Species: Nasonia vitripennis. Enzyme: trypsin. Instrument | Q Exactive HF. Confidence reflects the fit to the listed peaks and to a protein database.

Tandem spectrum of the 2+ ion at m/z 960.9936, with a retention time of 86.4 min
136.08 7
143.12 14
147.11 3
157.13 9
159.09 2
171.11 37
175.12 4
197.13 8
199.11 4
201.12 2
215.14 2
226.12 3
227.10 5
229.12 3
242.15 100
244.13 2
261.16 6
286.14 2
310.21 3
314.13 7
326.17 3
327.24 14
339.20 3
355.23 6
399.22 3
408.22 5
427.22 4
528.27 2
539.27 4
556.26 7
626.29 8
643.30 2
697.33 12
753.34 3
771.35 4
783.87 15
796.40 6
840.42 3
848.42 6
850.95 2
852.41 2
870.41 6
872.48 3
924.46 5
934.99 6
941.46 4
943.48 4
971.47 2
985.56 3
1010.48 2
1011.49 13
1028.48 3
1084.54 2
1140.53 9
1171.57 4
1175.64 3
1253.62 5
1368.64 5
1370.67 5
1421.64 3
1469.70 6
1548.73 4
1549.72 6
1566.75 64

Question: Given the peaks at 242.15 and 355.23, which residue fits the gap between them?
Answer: The gap is 113.08, which matches leucine or isoleucine (L/I), residue mass 113.08.

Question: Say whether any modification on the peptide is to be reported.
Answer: No modification to report.

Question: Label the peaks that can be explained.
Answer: a2 143.12; y1 147.11; b2 171.11; int(PT) 199.11; int(DL-CO) 201.12; int(DL) 229.12; b3 242.15; y2-NH3 244.13; y2 261.16; int(PTD) 314.13; a4 327.24; b4 355.23; y3 408.22; int(IPTD) 427.22; y4 539.27; int(PTDLE) 556.26; y5 626.29; int(PTDLES) 643.30; y6 697.33; y14^2 783.87; y7 796.40; y15^2 840.42; y8 924.46; y9 1011.49; y10 1140.53; y11 1253.62; y12 1368.64; y13 1469.70; y14-H2O 1548.73; y14-NH3 1549.72; y14 1566.75

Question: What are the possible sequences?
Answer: {"GIAIPTDLESQVASMFNK": 0.99}

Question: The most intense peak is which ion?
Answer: The peak at m/z 242.15 is assigned to b3, which represents the first 3 residues (GIA), charge 1+.

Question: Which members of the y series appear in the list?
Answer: y1, y2, y3, y4, y5, y6, y7, y8, y9, y10, y11, y12, y13, y14 and y15.

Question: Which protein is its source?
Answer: Inositol 1,4,5-trisphosphate receptor (A0A7M7Q941), residues 1598 to 1615; the same sequence is also encoded elsewhere (other genes: 9).